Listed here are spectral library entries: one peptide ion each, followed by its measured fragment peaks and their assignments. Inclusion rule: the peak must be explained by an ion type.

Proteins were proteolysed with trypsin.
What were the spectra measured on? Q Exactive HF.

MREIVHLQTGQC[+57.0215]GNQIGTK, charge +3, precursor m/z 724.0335
```text
1) 129.102; I=0.225 [y1-H2O]
2) 147.113; I=0.287 [y1]
3) 248.161; I=0.177 [y2]
4) 305.184; I=0.489 [y3]
5) 383.703; I=1.000 [b6++]
6) 418.268; I=0.351 [y4]
7) 440.250; I=0.332 [b7++]
8) 504.279; I=0.380 [b8++]
9) 545.797; I=0.274 [b9-H2O++]
10) 629.346; I=0.901 [b5]
11) 766.403; I=0.681 [b6]
12) 804.369; I=0.196 [b14-NH3++]
13) 812.894; I=0.179 [b14++]
14) 860.405; I=0.182 [y8-NH3]
15) 876.915; I=0.252 [b15++]
16) 877.420; I=0.468 [y8]
17) 879.489; I=0.444 [b7]
18) 1062.505; I=0.323 [y10]
19) 1163.551; I=0.554 [y11]
20) 1291.623; I=0.175 [y12]
```
Confidence: 99%